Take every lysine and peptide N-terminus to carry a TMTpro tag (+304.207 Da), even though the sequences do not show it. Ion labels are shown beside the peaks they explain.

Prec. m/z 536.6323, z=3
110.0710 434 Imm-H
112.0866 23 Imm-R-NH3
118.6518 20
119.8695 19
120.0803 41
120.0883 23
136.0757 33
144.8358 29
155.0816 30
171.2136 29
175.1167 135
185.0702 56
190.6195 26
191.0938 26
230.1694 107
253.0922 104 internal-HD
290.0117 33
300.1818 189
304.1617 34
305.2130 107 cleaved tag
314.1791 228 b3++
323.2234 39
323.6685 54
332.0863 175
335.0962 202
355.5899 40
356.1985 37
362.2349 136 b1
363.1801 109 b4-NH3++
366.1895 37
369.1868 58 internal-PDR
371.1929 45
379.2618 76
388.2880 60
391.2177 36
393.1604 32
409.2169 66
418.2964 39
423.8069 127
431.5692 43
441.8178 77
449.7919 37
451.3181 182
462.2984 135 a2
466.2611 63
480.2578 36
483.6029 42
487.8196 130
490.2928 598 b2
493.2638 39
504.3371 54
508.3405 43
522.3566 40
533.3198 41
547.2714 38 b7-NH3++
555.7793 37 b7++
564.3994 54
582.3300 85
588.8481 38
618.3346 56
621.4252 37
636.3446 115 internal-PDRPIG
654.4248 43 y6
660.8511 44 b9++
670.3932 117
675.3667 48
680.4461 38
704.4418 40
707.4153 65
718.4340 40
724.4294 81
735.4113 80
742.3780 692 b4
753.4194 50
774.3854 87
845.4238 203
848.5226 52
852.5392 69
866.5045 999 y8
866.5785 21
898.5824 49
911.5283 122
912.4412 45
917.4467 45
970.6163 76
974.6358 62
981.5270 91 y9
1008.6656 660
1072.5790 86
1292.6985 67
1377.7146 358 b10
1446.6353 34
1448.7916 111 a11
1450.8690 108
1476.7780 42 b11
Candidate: GQHDPDRPIGVL - confident
Elemental formula: C64[13C]7H115N19[15N]2O21; Precursor mass error: -0.1 ppm; Explained intensity: 46%; Bonds covered: 9 of 11; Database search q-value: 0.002; Measured neutral mass: 1606.875 Da; Residues the ladder does not order: P5-D6, P8-I9

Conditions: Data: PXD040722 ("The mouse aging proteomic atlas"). This one is from Mus musculus. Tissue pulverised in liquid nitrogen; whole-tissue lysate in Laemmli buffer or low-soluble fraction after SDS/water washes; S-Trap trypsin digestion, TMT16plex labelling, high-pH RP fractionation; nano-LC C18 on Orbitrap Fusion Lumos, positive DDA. Experimental condition: strain: C57BL/6J; genotype: wild type; mixed in run: ages 6, 15, 24 and 30 months. Digestion of the proteins employed trypsin. The mass spectrometer was Orbitrap Fusion Lumos.